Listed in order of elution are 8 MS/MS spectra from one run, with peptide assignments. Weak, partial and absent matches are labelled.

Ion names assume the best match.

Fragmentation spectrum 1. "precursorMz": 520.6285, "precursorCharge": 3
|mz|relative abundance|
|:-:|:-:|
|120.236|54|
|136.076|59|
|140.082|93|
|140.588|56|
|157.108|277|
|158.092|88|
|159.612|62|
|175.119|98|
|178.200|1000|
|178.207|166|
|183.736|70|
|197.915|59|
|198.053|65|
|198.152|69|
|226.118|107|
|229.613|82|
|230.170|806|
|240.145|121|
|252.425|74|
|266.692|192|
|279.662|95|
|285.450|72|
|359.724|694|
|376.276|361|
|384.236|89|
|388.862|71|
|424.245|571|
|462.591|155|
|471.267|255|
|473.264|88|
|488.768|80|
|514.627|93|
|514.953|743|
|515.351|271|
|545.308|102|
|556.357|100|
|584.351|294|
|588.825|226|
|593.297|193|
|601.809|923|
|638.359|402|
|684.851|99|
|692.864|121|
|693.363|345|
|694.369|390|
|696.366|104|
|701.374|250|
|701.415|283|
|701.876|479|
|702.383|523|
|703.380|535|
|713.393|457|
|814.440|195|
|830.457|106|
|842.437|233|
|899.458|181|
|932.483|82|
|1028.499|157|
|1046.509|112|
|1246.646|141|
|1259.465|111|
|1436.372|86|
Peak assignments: [(230.170, "tag ion"), (514.953, "prec-NH3+++"), (359.724, "y4++"), (424.245, "y5++"), (702.383, "y10++"), (713.393, "b6"), (638.359, "y9++"), (376.276, "y1"), (584.351, "b5"), (701.415, "y4-NH3"), (515.351, "y2-NH3"), (471.267, "b4"), (842.437, "b7"), (588.825, "y8++"), (814.440, "a7"), (266.692, "y2++"), (899.458, "b8"), (1028.499, "b9"), (830.457, "y5-NH3"), (696.366, "b6-NH3"), (545.308, "y7++"), (556.357, "a5"), (514.627, "prec-H2O+++"), (384.236, "b3"), (488.768, "y6++")]
Sequences that fit:
1. RQVSIEEGERK[+229.1629] (firm)
PTMs: a TMT 6/10/11-plex tag on K11
Chemical formula: C62[13C]4H115N20[15N]O22
Theoretical neutral mass: 1558.8630 Da
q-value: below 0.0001
Source protein: Ras-related protein Rab-6A (Rab6a, P35279)

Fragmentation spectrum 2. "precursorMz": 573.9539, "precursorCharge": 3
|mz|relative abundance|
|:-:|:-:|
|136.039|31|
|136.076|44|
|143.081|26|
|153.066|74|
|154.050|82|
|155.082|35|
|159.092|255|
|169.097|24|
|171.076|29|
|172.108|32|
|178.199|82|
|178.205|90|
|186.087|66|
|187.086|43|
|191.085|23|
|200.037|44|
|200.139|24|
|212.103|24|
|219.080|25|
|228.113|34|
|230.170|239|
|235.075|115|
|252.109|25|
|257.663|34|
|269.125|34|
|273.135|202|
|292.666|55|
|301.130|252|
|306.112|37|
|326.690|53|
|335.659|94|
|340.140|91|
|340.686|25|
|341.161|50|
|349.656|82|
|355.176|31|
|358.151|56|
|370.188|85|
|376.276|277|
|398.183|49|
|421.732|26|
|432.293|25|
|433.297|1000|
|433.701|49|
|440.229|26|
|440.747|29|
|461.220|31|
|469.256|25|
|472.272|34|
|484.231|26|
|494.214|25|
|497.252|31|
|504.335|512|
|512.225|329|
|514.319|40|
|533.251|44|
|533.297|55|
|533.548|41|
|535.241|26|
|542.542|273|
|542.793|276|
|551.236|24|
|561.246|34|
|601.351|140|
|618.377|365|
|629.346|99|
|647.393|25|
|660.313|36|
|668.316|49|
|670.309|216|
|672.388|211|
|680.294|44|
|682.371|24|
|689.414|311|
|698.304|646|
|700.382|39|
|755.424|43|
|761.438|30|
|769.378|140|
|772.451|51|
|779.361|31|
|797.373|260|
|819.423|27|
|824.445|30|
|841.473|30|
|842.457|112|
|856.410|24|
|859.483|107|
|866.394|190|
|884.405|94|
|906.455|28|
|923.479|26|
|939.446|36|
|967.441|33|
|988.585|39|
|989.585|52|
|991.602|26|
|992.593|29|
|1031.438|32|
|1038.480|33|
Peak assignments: [(433.297, "y2"), (698.304, "b6"), (504.335, "y3"), (618.377, "y4"), (512.225, "b5"), (689.414, "y5"), (376.276, "y1"), (797.373, "b7"), (159.092, "W immonium"), (301.130, "b2"), (230.170, "tag ion"), (670.309, "a6"), (672.388, "y5-NH3"), (273.135, "a2"), (866.394, "b8-H2O"), (769.378, "a7"), (601.351, "y4-NH3"), (235.075, "int. SM[+15.9949]"), (859.483, "y7-CH4SO"), (884.405, "b8"), (340.140, "b3-H2O"), (349.656, "b6++"), (186.087, "int. AN"), (358.151, "b3"), (772.451, "y6-CH4SO"), (341.161, "int. PGW"), (398.183, "int. GPGW"), (433.701, "b8-H2O++"), (136.076, "Y immonium"), (680.294, "b6-H2O"), (306.112, "int. SM[+15.9949]A"), (155.082, "int. GP"), (967.441, "b9-CH4SO"), (1038.480, "b10-CH4SO"), (1031.438, "b9"), (779.361, "b7-H2O"), (906.455, "y7-NH3"), (819.423, "y6-NH3"), (440.229, "int. PGWV"), (484.231, "a5"), (923.479, "y7"), (219.080, "int. M[+15.9949]A"), (494.214, "b5-H2O"), (212.103, "int. GPG"), (856.410, "a8"), (191.085, "int. M[+15.9949]A-CO")]
Sequences that fit:
1. HYGPGWVSM[+15.9949]ANAGK[+229.1629] (firm)
PTMs: oxidation on M9 and a TMT 6/10/11-plex tag on K14
Chemical formula: C74[13C]4H115N20[15N]O21S
Theoretical neutral mass: 1718.8402 Da
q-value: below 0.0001
Source protein: Peptidyl-prolyl cis-trans isomerase B (Ppib, P24369)

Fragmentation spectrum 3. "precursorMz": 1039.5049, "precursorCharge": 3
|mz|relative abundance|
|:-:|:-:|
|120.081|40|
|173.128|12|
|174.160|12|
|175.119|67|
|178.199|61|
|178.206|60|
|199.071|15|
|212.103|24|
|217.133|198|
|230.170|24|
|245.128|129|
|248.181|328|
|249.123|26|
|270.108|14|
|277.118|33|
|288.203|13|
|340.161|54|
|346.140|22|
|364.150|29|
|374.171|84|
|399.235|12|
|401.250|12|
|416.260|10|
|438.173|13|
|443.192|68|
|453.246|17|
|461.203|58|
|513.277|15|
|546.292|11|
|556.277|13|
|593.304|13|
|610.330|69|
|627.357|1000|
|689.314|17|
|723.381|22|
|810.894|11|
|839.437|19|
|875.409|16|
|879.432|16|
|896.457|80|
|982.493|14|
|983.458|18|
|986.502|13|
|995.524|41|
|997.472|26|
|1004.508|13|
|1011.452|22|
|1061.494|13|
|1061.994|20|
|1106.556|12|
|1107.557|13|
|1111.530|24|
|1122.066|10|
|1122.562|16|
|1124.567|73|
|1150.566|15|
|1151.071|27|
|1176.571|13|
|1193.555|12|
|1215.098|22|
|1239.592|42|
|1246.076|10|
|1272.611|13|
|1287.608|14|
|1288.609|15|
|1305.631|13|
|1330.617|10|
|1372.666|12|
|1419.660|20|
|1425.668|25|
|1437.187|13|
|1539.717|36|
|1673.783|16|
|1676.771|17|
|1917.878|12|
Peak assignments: [(627.357, "y5"), (896.457, "y8"), (1124.567, "y10"), (610.330, "y5-NH3"), (175.119, "y1"), (340.161, "int. PNQ"), (1239.592, "y11"), (995.524, "y9"), (120.081, "F immonium"), (1539.717, "y13"), (277.118, "int. FE"), (364.150, "int. FES"), (249.123, "int. FE-CO"), (1425.668, "y12"), (212.103, "int. PN"), (230.170, "tag ion"), (346.140, "int. FES-H2O"), (1061.994, "b16++ isotope"), (839.437, "y7"), (1676.771, "y14"), (453.246, "int. PNQL"), (879.432, "y8-NH3"), (513.277, "y4-NH3"), (270.108, "int. GPD"), (1107.557, "y10-H2O isotope"), (288.203, "y2"), (1061.494, "b16++"), (438.173, "int. DQGH"), (1106.556, "y10-H2O"), (399.235, "y3-NH3"), (416.260, "y3")]
Sequences that fit:
1. [+229.1629]-PFESIDQGHVTHNWDEVGPDPNQLR (firm)
PTMs: a TMT 6/10/11-plex tag on the N-terminus
Chemical formula: C134[13C]4H203N38[15N]O44
Theoretical neutral mass: 3115.4951 Da
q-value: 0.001
Source protein: Homogentisate 1,2-dioxygenase (Hgd, O09173)

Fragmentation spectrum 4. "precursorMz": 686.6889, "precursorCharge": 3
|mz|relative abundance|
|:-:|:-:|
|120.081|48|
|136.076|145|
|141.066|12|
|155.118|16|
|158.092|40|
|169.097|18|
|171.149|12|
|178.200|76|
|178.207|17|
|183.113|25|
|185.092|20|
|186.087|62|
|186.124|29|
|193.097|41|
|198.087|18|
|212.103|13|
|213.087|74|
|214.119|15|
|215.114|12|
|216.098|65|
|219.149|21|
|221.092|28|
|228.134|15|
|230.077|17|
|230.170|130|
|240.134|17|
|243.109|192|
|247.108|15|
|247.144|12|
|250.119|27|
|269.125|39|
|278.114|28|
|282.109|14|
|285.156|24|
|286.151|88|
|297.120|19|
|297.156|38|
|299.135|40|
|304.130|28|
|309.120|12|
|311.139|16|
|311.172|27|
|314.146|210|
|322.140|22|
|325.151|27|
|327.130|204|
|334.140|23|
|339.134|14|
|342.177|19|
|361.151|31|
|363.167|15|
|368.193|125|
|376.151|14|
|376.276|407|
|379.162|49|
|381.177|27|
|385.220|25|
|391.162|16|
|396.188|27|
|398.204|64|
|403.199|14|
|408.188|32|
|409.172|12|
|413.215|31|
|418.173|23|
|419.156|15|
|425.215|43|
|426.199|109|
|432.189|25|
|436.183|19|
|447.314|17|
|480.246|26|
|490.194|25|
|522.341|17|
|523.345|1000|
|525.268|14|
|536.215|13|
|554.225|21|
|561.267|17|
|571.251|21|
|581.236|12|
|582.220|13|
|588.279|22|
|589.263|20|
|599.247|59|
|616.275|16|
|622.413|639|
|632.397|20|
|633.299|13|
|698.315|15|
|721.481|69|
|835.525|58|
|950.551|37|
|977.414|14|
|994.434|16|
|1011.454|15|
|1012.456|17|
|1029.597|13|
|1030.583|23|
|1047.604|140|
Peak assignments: [(523.345, "y2"), (622.413, "y3"), (376.276, "y1"), (314.146, "b4"), (327.130, "int. PDN"), (243.109, "b3"), (136.076, "Y immonium"), (1047.604, "y7"), (230.170, "tag ion"), (426.199, "int. PDNV"), (286.151, "a4"), (213.087, "int. PD"), (721.481, "y4"), (216.098, "int. TN"), (186.087, "int. AN"), (835.525, "y5"), (379.162, "int. YTN"), (120.081, "F immonium"), (193.097, "int. GY-CO"), (158.092, "int. AN-CO"), (950.551, "y6"), (361.151, "int. YTN-H2O"), (413.215, "b5"), (186.124, "int. NV-CO"), (278.114, "int. NY"), (221.092, "int. GY"), (304.130, "int. GYT-H2O"), (396.188, "b5-NH3"), (250.119, "int. NY-CO"), (490.194, "int. NYPD"), (385.220, "a5"), (285.156, "int. NAV"), (1030.583, "y7-NH3"), (322.140, "int. GYT"), (219.149, "int. VF-CO"), (185.092, "int. PD-CO"), (297.120, "b4-NH3"), (342.177, "int. NAVG"), (436.183, "int. GYTN"), (198.087, "int. TN-H2O"), (1012.456, "b10 isotope"), (230.077, "int. DN"), (994.434, "b10-NH3"), (616.275, "b7-NH3"), (1011.454, "b10"), (228.134, "int. AVG"), (214.119, "int. NV"), (376.151, "int. YPD"), (525.268, "int. PDNVV"), (633.299, "b7"), (1029.597, "y7-H2O"), (215.114, "a3"), (247.144, "int. VF")]
Sequences that fit:
1. GANAVGYTNYPDNVVFK[+229.1629] (firm)
PTMs: a TMT 6/10/11-plex tag on K17
Chemical formula: C91[13C]4H141N22[15N]O28
Theoretical neutral mass: 2057.0421 Da
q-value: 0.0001

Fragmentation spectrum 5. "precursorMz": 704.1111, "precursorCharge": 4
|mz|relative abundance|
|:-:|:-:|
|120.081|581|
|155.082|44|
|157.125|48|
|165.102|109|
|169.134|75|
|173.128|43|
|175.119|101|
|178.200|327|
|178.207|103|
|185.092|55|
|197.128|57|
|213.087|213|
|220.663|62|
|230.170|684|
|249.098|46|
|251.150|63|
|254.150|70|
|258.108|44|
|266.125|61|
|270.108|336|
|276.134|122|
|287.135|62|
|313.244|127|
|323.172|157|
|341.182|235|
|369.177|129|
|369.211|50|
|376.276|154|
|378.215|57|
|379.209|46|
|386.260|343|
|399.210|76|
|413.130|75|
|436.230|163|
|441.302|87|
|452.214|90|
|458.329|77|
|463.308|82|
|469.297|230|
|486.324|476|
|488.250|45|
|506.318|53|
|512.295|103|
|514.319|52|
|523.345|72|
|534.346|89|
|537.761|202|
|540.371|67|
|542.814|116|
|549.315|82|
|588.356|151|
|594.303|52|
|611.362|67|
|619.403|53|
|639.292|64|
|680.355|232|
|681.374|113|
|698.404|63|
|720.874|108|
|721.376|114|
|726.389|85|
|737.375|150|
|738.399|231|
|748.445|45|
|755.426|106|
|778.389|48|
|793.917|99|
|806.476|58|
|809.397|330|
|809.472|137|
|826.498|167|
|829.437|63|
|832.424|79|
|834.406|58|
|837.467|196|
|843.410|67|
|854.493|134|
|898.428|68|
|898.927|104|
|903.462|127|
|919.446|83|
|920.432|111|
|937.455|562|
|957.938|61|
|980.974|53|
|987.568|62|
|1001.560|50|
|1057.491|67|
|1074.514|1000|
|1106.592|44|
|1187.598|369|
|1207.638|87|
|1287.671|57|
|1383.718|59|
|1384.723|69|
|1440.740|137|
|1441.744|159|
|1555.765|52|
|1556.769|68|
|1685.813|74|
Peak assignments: [(1074.514, "y9"), (230.170, "tag ion"), (120.081, "F immonium"), (937.455, "y8"), (486.324, "b2"), (1187.598, "y10"), (270.108, "int. PDG"), (809.397, "y7"), (680.355, "y6"), (738.399, "b5-NH3"), (469.297, "b2-NH3"), (213.087, "int. PD"), (537.761, "y9++"), (837.467, "b6-NH3"), (826.498, "a6"), (436.230, "y4"), (1441.744, "y13 isotope"), (1440.740, "y13"), (854.493, "b6"), (369.177, "int. PDGV"), (276.134, "int. FQ"), (721.376, "y13++ isotope"), (681.374, "b4-NH3"), (920.432, "y8-NH3"), (720.874, "y13++"), (755.426, "b5"), (898.927, "y16-NH3++ isotope"), (175.119, "y1"), (919.446, "y8-H2O"), (549.315, "y5"), (458.329, "a2"), (169.134, "int. PV-CO"), (254.150, "int. GPV"), (1384.723, "y12 isotope"), (898.428, "y16-NH3++"), (1556.769, "y14 isotope"), (1057.491, "y9-NH3"), (251.150, "int. IH"), (698.404, "b4"), (266.125, "int. HQ"), (1383.718, "y12"), (197.128, "int. PV"), (378.215, "b5++"), (185.092, "int. PD-CO"), (594.303, "y10++"), (1555.765, "y14"), (1001.560, "b7"), (369.211, "b5-H2O++"), (778.389, "y14++"), (379.209, "y3"), (155.082, "int. GP"), (258.108, "int. QE")]
Sequences that fit:
1. QK[+229.1629]PDGVFQEDGPVIHQEMIGGFR (firm)
PTMs: a TMT 6/10/11-plex tag on K2
Chemical formula: C122[13C]4H194N33[15N]O37S
Theoretical neutral mass: 2812.4169 Da
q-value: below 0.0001
Source protein: Complement C3 (C3, P01027)

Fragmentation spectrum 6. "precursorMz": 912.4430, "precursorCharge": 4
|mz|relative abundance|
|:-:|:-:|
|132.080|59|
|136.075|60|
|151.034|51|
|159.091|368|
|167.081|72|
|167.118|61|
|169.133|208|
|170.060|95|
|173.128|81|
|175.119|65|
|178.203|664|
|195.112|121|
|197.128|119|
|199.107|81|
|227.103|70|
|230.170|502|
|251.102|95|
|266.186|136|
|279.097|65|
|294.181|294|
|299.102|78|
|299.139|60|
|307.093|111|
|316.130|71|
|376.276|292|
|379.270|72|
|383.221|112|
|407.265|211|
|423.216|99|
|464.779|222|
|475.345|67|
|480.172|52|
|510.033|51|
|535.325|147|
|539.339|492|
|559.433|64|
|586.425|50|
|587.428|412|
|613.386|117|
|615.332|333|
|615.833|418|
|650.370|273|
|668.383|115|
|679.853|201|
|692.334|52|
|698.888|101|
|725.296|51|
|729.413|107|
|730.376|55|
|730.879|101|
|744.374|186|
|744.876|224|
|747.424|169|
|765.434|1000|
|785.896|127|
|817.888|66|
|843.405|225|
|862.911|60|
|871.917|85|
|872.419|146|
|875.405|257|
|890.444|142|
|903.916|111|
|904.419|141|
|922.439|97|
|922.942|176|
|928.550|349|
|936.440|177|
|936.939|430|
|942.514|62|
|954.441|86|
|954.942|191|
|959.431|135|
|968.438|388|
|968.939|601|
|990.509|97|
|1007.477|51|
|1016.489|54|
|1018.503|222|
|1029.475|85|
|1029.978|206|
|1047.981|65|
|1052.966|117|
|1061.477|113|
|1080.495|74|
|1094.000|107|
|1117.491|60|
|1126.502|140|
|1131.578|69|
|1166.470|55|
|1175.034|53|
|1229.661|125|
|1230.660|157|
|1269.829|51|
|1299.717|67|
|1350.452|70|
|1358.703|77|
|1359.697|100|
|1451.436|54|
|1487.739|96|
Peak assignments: [(765.434, "y4"), (968.939, "b12++ isotope"), (230.170, "tag ion"), (539.339, "y2"), (615.833, "b6++ isotope"), (587.428, "b1"), (968.438, "b12++"), (159.091, "W immonium"), (928.550, "b4"), (615.332, "b6++"), (294.181, "int. PPV"), (376.276, "y1"), (650.370, "y3-H2O"), (875.405, "b10++"), (744.876, "b8++ isotope"), (464.779, "b4++"), (407.265, "b3++"), (169.133, "int. PV-CO"), (679.853, "b7++"), (744.374, "b8++"), (747.424, "y4-H2O"), (1230.660, "b6 isotope"), (535.325, "int. PPVIQ"), (904.419, "b11++ isotope"), (959.431, "b12-H2O++"), (1229.661, "b6"), (195.112, "int. PP"), (197.128, "int. PV"), (1052.966, "b13-NH3++"), (668.383, "y3"), (1061.477, "b13++"), (383.221, "y4++"), (903.916, "b11++"), (698.888, "y10++"), (1359.697, "b7 isotope"), (423.216, "y5-NH3++"), (990.509, "y6"), (1487.739, "b8"), (199.107, "int. PE-CO"), (1358.703, "b7"), (316.130, "int. EW"), (227.103, "int. PE"), (1299.717, "y9"), (817.888, "b9++"), (559.433, "a1"), (167.118, "int. PP-CO"), (1117.491, "b14-NH3++"), (136.075, "Y immonium")]
Sequences that fit:
1. [+229.1629]-K[+229.1629]PEDWDEEM[+15.9949]DGEWEPPVIQN[-17.0265]PEYK[+229.1629] (tentative)
2. [+229.1629]-K[+229.1629]PEDWDEEM[+15.9949]DGEWEPPVIQ[-17.0265]NPEYK[+229.1629] (speculative)
The doubt is over which residue is modified.

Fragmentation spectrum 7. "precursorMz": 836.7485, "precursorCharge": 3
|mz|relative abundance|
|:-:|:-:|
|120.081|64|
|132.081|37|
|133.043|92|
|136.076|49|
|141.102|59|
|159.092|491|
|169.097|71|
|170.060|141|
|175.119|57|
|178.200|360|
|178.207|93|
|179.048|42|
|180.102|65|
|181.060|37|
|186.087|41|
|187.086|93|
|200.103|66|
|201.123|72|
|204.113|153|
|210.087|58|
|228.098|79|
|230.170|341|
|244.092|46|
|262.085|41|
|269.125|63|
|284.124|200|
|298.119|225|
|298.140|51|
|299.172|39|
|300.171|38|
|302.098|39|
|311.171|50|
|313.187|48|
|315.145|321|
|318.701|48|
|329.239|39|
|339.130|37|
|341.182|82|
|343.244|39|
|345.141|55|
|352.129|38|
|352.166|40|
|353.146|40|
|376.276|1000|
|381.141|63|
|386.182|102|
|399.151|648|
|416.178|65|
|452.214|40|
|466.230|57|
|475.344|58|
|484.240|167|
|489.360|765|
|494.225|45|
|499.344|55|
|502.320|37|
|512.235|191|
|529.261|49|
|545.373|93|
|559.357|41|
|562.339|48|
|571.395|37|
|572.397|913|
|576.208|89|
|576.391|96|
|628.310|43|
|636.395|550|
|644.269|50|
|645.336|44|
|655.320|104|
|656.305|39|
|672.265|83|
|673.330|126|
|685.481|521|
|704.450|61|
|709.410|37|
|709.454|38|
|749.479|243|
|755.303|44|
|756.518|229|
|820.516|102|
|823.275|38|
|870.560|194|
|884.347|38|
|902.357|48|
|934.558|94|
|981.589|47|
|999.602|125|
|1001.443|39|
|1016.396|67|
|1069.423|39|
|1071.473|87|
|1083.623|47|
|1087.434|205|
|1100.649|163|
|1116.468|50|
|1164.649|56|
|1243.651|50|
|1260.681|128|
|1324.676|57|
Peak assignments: [(376.276, "y1"), (572.397, "y3-CH4SO"), (489.360, "y2"), (399.151, "int. PADD"), (636.395, "y3"), (685.481, "y4-CH4SO"), (159.092, "W immonium"), (230.170, "tag ion"), (315.145, "b2"), (749.479, "y4"), (756.518, "y5-CH4SO"), (298.119, "b2-NH3"), (284.124, "int. PAD"), (870.560, "y6-CH4SO"), (512.235, "int. PADDL"), (1100.649, "y8-CH4SO"), (1260.681, "y9-CH4SO"), (673.330, "b6"), (999.602, "y7-CH4SO"), (655.320, "b6-H2O"), (820.516, "y5"), (386.182, "b3"), (934.558, "y6"), (133.043, "C(cam) immonium"), (1071.473, "b10"), (672.265, "int. PADDLC[+57.0215]"), (416.178, "int. TENA"), (1324.676, "y9"), (1164.649, "y8"), (345.141, "int. TEN"), (318.701, "y3++"), (645.336, "a6"), (302.098, "int. ADD"), (299.172, "int. NAI"), (656.305, "b6-NH3")]
Sequences that fit:
1. WQASSLPADDLC[+57.0215]TENAIM[+15.9949]LK[+229.1629] (firm)
PTMs: carbamidomethylation on C12, oxidation on M18 and a TMT 6/10/11-plex tag on K20
Chemical formula: C105[13C]4H175N26[15N]O36S2
Theoretical neutral mass: 2507.2239 Da
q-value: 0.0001
Source protein: Cytoplasmic dynein 1 heavy chain 1 (Dync1h1, Q9JHU4)

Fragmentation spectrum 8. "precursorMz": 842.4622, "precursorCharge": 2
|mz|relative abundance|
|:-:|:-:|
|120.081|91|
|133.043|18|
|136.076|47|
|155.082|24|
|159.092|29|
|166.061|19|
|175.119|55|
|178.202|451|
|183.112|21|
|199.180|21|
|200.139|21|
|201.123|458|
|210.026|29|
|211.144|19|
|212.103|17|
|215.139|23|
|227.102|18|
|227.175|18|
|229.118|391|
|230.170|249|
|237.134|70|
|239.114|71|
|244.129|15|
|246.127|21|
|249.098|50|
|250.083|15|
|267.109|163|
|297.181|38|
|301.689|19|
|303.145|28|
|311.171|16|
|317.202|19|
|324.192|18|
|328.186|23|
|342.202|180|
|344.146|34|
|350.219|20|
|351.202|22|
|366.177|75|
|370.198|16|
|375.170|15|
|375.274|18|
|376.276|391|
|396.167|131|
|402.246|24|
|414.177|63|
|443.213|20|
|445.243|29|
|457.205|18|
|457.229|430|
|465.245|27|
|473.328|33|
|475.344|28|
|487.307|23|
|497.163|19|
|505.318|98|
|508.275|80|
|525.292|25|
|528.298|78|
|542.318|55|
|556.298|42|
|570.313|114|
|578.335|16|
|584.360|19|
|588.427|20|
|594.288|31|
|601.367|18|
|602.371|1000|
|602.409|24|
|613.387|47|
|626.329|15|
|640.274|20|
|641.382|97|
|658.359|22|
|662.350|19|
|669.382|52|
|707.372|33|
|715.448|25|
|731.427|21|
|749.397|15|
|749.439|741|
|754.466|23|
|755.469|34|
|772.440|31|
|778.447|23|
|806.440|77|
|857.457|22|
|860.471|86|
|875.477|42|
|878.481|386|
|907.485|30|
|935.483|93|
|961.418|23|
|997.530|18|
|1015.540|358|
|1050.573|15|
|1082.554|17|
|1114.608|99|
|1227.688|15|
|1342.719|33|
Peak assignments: [(602.371, "y3"), (749.439, "y4"), (201.123, "a2"), (457.229, "b4"), (229.118, "b2"), (376.276, "y1"), (878.481, "y5"), (1015.540, "y6"), (230.170, "tag ion"), (342.202, "b3"), (267.109, "int. HE"), (396.167, "int. HEF-H2O"), (570.313, "b5"), (1114.608, "y7"), (505.318, "y2"), (641.382, "a6"), (935.483, "b8"), (120.081, "F immonium"), (860.471, "y5-H2O"), (508.275, "y6++"), (806.440, "b7"), (366.177, "int. VHE"), (239.114, "int. HE-CO"), (237.134, "int. VH"), (414.177, "int. HEF"), (542.318, "a5"), (669.382, "b6"), (249.098, "int. HE-H2O"), (1342.719, "y9"), (907.485, "a8"), (465.245, "int. DLVH"), (778.447, "a7"), (328.186, "int. DLV"), (487.307, "y2-H2O"), (731.427, "y4-H2O"), (199.180, "int. IL-CO"), (350.219, "int. LVH"), (584.360, "y3-H2O"), (997.530, "y6-H2O"), (227.175, "int. IL"), (324.192, "b3-H2O"), (227.102, "int. PE"), (1082.554, "b9"), (1227.688, "y8")]
Sequences that fit:
1. DILDLVHEFPEK[+229.1629] (firm)
PTMs: a TMT 6/10/11-plex tag on K12
Chemical formula: C75[13C]4H123N16[15N]O23
Theoretical neutral mass: 1682.9082 Da
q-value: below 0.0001
Source protein: Oxidoreductase NAD-binding domain-containing protein 1 (Oxnad1, Q8VE38)

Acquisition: The sample derives from Mus musculus. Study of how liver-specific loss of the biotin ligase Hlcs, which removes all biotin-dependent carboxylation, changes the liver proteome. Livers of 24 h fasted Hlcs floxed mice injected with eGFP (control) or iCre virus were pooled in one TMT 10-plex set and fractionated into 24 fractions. Sample conditions: run type: fraction series; material: liver; genotype: Hlcs floxed; time: 24 h fasted; tmt mix: eGFP-injected control and iCre-injected Hlcs liver knockout; fraction: 16. Peptides were generated by digestion with trypsin. Precursors were fragmented using HCD; instrument: Orbitrap Fusion Lumos.